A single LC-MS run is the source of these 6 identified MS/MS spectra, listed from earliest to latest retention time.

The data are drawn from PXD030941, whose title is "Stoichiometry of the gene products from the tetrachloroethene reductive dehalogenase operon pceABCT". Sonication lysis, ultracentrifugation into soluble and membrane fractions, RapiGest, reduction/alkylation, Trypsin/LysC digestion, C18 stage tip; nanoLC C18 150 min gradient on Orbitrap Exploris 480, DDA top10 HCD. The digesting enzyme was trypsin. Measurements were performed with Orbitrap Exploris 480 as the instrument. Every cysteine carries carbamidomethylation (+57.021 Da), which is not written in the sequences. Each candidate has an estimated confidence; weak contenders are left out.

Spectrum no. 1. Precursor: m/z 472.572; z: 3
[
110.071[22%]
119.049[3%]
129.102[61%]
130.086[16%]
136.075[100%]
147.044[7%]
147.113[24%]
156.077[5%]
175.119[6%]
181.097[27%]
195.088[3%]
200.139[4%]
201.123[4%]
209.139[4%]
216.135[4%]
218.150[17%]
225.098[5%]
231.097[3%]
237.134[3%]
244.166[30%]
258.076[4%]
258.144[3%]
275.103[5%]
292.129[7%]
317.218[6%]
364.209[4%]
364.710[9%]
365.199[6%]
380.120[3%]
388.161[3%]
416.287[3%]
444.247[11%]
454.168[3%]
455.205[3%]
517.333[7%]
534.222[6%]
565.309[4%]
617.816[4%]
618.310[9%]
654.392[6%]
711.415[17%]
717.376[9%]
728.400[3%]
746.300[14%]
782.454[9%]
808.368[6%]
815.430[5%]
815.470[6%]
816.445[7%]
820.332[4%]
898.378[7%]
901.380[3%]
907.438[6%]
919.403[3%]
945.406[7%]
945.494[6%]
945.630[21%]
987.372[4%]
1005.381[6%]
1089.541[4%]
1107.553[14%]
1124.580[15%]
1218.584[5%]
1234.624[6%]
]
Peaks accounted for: 147.113 [y1+], 218.150 [y2+], 317.218 [y3+], 416.287 [y4+], 517.333 [y5+], 654.392 [y6+], 711.415 [y7+], 782.454 [y8+], 1124.580 [y12+], 292.129 [b2+], 129.102 [y1-H2O+], 130.086 [y1-NH3+], 200.139 [y2-H2O+], 201.123 [y2-NH3+], 1107.553 [y12-NH3+], 1234.624 [y13-H2O+], 617.816 [y13-H2O++], 618.310 [y13-NH3++], 275.103 [b2-NH3+], 388.161 [b4-H2O+], 195.088 [internal GH], 110.071 [immonium H], 136.075 [immonium Y]
Best candidate: YQGGNNAGHTVVAK [confident]
Cleavages seen: 9 of 13
Residues whose order the peaks leave open: Y1-Q2, G3-N6

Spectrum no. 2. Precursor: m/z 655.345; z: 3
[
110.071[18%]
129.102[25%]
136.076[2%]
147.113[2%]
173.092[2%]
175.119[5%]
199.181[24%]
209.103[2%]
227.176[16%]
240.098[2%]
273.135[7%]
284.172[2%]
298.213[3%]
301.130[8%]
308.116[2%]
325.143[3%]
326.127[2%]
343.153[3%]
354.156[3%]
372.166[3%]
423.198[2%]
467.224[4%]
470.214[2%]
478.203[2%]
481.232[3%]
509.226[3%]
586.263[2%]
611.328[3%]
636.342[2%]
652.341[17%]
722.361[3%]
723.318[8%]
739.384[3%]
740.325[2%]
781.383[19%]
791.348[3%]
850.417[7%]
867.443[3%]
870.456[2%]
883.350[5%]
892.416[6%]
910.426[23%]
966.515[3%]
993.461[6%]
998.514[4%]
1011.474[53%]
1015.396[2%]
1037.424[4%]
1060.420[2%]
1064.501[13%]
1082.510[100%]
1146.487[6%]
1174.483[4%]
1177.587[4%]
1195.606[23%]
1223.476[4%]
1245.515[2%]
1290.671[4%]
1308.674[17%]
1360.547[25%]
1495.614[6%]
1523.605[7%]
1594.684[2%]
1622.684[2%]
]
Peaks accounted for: 147.113 [y1+], 284.172 [y2+], 611.328 [y5+], 739.384 [y6+], 867.443 [y7+], 966.515 [y8+], 870.456 [b7+], 998.514 [b8+], 129.102 [y1-H2O+], 722.361 [y6-NH3+], 850.417 [y7-NH3+], 110.071 [immonium H]
Best candidate: LKLEQEEQVQQAQQHK [probable]
Cleavages seen: 7 of 15
Residues whose order the peaks leave open: L1-E7, A12-Q14
Probably mixed in: LLATEEGKYER, 2+, precursor 654.84. Ions: 175.119 [y1+], 227.176 [b2+], 298.213 [b3+], 467.224 [y3+], 652.341 [y5+], 781.383 [y6+], 910.426 [y7+], 1011.474 [y8+], 1082.510 [y9+]

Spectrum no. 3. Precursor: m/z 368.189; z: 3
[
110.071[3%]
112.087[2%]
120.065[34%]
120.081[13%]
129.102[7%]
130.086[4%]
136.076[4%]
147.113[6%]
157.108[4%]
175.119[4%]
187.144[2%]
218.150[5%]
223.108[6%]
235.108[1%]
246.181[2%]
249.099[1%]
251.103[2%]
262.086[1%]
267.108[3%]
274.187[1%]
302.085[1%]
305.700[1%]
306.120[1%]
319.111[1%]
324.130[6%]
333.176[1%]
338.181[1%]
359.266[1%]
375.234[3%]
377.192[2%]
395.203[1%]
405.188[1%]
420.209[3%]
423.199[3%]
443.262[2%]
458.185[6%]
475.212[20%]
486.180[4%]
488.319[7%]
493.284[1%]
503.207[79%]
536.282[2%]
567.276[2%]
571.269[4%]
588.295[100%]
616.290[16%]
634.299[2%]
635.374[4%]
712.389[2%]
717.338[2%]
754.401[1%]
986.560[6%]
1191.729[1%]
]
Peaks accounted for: 147.113 [y1+], 218.150 [y2+], 333.176 [y3+], 420.209 [y4+], 567.276 [y5+], 267.108 [b2+], 324.130 [b3+], 423.199 [b4+], 536.282 [b5+], 129.102 [y1-H2O+], 130.086 [y1-NH3+], 249.099 [b2-H2O+], 306.120 [b3-H2O+], 405.188 [b4-H2O+], 395.203 [a4+], 110.071 [immonium H], 120.081 [immonium F]
Best candidate: EHGVIFSDAK [probable]
Cleavages seen: 8 of 9
Residues whose order the peaks leave open: E1-H2

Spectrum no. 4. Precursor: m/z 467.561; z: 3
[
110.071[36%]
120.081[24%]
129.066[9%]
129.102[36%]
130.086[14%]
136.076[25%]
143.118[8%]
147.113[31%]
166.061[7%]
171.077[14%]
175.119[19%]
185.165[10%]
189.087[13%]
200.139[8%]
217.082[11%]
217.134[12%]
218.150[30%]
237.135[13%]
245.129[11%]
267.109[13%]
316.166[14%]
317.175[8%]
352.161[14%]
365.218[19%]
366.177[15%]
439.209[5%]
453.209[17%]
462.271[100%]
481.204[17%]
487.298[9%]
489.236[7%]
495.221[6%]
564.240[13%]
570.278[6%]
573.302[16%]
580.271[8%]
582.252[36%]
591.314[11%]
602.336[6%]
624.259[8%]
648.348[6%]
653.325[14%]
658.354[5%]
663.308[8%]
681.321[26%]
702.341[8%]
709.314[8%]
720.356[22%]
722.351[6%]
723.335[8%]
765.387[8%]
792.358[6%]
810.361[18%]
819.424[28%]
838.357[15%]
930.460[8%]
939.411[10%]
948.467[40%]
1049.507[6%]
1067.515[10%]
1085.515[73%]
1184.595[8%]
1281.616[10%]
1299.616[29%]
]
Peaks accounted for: 147.113 [y1+], 218.150 [y2+], 365.218 [y3+], 462.271 [y4+], 591.314 [y5+], 720.356 [y6+], 819.424 [y7+], 948.467 [y8+], 1184.595 [y10+], 1299.616 [y11+], 217.082 [b2+], 453.209 [b4+], 582.252 [b5+], 681.321 [b6+], 810.361 [b7+], 939.411 [b8+], 129.102 [y1-H2O+], 130.086 [y1-NH3+], 200.139 [y2-H2O+], 573.302 [y5-H2O+], 702.341 [y6-H2O+], 930.460 [y8-H2O+], 1067.515 [y9-H2O+], 1281.616 [y11-H2O+], 564.240 [b5-H2O+], 663.308 [b6-H2O+], 792.358 [b7-H2O+], 189.087 [a2+], 653.325 [a6+], 217.134 [internal PF-CO], 237.135 [internal VH], 245.129 [internal PF], 267.109 [internal HE], 316.166 [internal PFA], 352.161 [internal DVH], 366.177 [internal VHE], 481.204 [internal DVHE], 495.221 [internal HEVE], 110.071 [immonium H], 120.081 [immonium F]
Best candidate: TDVHEVEEPFAK [confident]
Cleavages seen: 10 of 11
Residues whose order the peaks leave open: V3-H4

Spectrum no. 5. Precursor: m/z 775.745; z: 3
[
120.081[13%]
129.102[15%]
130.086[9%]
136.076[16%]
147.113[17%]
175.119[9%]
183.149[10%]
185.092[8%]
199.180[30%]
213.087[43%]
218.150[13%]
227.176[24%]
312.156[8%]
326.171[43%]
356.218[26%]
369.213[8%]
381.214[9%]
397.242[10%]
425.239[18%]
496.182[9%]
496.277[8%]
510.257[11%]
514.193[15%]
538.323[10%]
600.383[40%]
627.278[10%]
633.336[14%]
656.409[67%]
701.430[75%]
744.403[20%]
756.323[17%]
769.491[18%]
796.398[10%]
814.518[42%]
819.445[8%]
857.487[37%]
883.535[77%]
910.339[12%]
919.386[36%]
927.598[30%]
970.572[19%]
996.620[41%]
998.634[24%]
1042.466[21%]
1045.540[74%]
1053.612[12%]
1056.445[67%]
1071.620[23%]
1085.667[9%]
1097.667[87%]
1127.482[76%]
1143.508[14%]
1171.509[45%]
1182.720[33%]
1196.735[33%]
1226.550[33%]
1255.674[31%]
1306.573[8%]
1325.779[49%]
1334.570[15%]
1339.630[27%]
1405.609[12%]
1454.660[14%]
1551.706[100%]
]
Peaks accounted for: 175.119 [y1+], 600.383 [y6+], 701.430 [y7+], 814.518 [y8+], 927.598 [y9+], 998.634 [y10+], 1085.667 [y11+], 1182.720 [y12+], 1143.508 [b11+], 514.193 [b4-H2O+], 627.278 [b5-H2O+], 756.323 [b6-NH3+]
Best candidate: EWDTIQAGGANPSALITGVVVAR [probable]
Cleavages seen: 8 of 22
Residues whose order the peaks leave open: E1-N11, G18-A22
Probably mixed in: IIEVTINLPGTIIR, 2+, precursor 776.48. Ions: 227.176 [b2+], 356.218 [b3+], 656.409 [y6+], 769.491 [y7+], 883.535 [y8+], 996.620 [y9+], 1097.667 [y10+], 1196.735 [y11+], 1325.779 [y12+]

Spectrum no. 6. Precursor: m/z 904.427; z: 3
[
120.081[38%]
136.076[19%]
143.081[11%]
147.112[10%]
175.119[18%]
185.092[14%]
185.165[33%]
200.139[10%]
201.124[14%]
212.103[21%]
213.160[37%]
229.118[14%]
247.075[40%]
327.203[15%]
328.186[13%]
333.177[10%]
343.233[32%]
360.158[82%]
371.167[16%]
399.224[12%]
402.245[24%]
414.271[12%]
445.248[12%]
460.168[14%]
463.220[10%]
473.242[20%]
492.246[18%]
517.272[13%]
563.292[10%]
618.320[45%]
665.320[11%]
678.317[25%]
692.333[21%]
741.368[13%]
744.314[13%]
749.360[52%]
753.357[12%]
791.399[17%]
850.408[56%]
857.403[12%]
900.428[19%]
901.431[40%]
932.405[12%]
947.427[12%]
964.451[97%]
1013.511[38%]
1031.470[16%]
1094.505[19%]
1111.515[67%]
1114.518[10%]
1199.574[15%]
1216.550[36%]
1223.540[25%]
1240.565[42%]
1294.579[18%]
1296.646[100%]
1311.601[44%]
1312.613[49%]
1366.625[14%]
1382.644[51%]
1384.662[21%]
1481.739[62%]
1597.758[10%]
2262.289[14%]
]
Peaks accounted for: 175.119 [y1+], 402.245 [y3+], 517.272 [y4+], 618.320 [y5+], 749.360 [y6+], 850.408 [y7+], 964.451 [y8+], 1111.515 [y9+], 1240.565 [y10+], 1311.601 [y11+], 1382.644 [y12+], 247.075 [b2+], 360.158 [b3+], 473.242 [b4+], 932.405 [b8+], 1031.470 [b9+], 1216.550 [b11+], 947.427 [y8-NH3+], 1223.540 [y10-NH3+], 1294.579 [y11-NH3+], 1312.613 [b12-NH3+], 445.248 [a4+], 143.081 [internal AA], 201.124 [internal IS], 229.118 [internal DL], 460.168 [internal SQDE], 120.081 [immonium F]
Best candidate: MDLISQDEVGQLAAEFNTMTDNLR [confident]
Cleavages seen: 17 of 23
Residues whose order the peaks leave open: M1-D2, S5-E8, G10-Q11, N22-L23